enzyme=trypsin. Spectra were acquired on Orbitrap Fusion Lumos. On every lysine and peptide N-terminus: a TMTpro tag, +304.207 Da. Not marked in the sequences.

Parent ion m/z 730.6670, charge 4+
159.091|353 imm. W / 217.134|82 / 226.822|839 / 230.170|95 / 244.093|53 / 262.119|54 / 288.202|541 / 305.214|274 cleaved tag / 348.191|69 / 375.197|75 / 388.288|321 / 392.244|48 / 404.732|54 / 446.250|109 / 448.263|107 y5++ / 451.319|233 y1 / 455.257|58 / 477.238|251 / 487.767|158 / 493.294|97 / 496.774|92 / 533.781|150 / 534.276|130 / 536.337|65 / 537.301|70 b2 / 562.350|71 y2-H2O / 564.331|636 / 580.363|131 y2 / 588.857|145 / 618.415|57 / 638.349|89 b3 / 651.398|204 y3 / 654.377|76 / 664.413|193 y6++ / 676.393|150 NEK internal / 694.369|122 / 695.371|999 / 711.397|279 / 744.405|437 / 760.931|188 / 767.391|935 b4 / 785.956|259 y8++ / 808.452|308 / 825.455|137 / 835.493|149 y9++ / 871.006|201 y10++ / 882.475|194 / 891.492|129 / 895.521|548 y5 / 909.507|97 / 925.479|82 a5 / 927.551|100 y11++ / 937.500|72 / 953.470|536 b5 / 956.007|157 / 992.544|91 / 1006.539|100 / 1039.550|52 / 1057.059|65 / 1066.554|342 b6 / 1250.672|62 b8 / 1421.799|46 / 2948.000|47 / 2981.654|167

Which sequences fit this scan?
MTTEWLIAVNEKPFAEK, probability 0.99

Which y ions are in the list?
y1, y2, y3, y5, y6, y8, y9, y10 and y11.